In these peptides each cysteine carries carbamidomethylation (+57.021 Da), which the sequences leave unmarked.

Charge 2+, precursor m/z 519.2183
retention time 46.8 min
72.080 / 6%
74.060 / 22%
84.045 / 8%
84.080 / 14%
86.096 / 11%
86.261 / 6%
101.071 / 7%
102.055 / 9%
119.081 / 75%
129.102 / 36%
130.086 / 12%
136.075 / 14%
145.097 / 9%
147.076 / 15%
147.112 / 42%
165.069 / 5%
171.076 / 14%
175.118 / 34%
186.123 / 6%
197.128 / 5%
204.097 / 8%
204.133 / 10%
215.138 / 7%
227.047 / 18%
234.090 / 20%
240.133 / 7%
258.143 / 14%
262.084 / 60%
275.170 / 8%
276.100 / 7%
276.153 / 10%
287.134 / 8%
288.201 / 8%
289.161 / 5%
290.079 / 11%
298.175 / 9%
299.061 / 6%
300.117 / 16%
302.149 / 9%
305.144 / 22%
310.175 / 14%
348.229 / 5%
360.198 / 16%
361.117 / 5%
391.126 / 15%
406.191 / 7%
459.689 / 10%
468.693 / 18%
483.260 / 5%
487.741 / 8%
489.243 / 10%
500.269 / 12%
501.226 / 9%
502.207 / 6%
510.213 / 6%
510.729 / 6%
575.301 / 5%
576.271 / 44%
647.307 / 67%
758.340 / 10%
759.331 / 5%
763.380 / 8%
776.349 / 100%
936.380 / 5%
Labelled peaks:
  776.35 y7
  647.31 y6
  262.08 b2
  576.27 y5
  175.12 y1
  74.06 a1
  234.09 a2
  468.69 y8++
  360.20 y3
  391.13 b3
  290.08 int CE
  489.24 y4
  758.34 y7-H2O
  459.69 y8-H2O++
  102.06 immonium E
  84.05 immonium E-H2O
  510.21 p-H2O++
  759.33 y7-NH3
  361.12 int CEA
  936.38 y8
  289.16 y2
ID: TCEASEANR, 99%
Chemical formula: C38H64N14O18S
Theoretical neutral mass: 1036.4244 Da
Precursor error: -2.2 ppm
Matched intensity: 48%
Bonds covered: 8 of 8
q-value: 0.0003
Neutral mass: 1036.422 Da
Order not fixed by the main ion series: none

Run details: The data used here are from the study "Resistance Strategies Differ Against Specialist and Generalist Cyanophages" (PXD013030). Enzymatic digestion was performed using trypsin. Precursors were fragmented using HCD; instrument: Q Exactive.